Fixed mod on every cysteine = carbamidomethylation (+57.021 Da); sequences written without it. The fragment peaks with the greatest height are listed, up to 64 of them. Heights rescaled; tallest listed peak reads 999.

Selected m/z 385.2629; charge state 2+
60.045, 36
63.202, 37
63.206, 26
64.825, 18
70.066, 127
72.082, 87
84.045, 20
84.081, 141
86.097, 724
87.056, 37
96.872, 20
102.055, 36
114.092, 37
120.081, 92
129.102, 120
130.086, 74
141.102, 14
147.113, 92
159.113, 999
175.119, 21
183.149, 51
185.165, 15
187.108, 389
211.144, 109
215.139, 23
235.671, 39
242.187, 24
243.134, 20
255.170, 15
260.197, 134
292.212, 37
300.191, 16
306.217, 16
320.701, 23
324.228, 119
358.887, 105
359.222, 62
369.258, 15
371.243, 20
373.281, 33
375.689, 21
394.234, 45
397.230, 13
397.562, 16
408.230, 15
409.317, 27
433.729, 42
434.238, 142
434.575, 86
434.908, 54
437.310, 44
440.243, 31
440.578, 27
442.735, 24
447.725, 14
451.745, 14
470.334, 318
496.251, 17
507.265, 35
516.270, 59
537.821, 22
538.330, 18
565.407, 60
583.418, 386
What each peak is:
* 147.113 = y1
* 260.197 = y2
* 373.281 = y3
* 470.334 = y4
* 235.671 = y4^2+
* 583.418 = y5
* 292.212 = y5^2+
* 187.108 = b2
* 300.191 = b3
* 129.102 = y1-H2O
* 130.086 = y1-NH3
* 242.187 = y2-H2O
* 60.045 = a1
* 159.113 = a2
* 183.149 = int. LP-CO
* 211.144 = int. LP
* 324.228 = int. LPL
* 437.310 = int. LPLL
* 70.066 = immonium P
* 72.082 = immonium V
* 84.081 = immonium K-NH3
* 86.097 = immonium L/I
Proposed peptide: SVLPLLK, confident
Mods: none
Formula: C37H68N8O9
Monoisotopic mass: 768.5109 Da
Observed mass: 768.511 Da
Order not shown by the fragments: S1-V2

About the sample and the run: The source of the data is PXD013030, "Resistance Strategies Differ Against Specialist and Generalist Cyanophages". Recorded for this sample: organism: Synechococcus; treatment: cyanophage infection. For digestion, trypsin was used. Instrument = Q Exactive; fragmentation = HCD.